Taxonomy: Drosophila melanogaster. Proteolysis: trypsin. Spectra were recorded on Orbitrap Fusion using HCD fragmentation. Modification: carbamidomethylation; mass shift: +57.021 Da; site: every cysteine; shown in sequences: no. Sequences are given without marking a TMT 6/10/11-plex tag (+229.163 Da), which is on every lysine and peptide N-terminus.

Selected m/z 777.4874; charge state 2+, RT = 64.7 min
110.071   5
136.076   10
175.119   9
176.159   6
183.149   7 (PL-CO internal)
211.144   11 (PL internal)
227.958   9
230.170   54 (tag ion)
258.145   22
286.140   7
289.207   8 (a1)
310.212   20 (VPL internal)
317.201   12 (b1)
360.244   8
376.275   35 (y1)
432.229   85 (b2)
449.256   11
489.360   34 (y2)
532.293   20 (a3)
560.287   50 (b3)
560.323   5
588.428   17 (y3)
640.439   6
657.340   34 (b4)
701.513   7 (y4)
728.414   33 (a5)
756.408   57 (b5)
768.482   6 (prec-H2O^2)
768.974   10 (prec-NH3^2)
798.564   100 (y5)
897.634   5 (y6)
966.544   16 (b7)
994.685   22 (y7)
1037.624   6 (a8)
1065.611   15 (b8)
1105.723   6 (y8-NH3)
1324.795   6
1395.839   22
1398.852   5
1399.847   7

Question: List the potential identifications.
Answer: SDQPVPLVLK
Conf.: almost certain
Also possible: n/a

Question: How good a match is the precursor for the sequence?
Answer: m/z (calc) = 777.4870; error = +0.5 ppm.

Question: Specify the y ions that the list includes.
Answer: y1, y2, y3, y4, y5, y6 and y7.

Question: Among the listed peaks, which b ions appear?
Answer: b1, b2, b3, b4, b5, b7 and b8.